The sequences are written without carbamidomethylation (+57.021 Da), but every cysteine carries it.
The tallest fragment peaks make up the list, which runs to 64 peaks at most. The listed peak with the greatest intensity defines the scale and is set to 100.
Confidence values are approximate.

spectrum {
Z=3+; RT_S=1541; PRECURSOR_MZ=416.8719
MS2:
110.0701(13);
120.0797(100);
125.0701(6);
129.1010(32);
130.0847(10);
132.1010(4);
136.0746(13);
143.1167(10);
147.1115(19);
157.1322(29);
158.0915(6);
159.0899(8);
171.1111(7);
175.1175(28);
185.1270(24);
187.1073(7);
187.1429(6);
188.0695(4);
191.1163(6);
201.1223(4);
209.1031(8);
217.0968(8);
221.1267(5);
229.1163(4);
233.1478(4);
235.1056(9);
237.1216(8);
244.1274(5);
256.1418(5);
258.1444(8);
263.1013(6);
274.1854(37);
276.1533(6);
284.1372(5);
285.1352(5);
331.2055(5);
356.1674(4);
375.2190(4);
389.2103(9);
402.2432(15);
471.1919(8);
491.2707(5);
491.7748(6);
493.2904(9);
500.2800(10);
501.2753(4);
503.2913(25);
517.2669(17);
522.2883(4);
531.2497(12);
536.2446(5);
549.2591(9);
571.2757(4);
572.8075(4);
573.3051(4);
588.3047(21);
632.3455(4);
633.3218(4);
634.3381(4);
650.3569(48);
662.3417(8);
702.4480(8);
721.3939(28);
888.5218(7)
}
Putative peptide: AHFDAGQFVEK - 99%
Modified residues: none | Precursor mass error: +0.3 ppm | Explained intensity: 36% | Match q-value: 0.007 | Measured neutral mass: 1247.594 Da | Order taken from the database: A1-H2, A5-G6
Peak identities:
147.1115: y1
276.1533: y2
375.2190: y3
522.2883: y4
650.3569: y5
209.1031: b2
356.1674: b3
471.1919: b4
129.1010: y1-H2O
130.0847: y1-NH3
258.1444: y2-H2O
632.3455: y5-H2O
633.3218: y5-NH3
110.0701: imm. H
120.0797: imm. F
Probable co-eluting peptide: KDGFTLAQDVR (3+), giving y1 175.1175, b2 244.1274, y2 274.1854, y3 389.2103, y4 517.2669, b5 549.2591, y5 588.3047, b6 662.3417

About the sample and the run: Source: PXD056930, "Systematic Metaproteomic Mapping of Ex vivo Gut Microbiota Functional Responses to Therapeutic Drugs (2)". Conditions of this sample: organism: human gut metagenome; material: feces (ex vivo cultured gut microbiota). Proteins were cut into peptides with trypsin. Spectra were acquired by HCD fragmentation; the instrument was Orbitrap Exploris 480.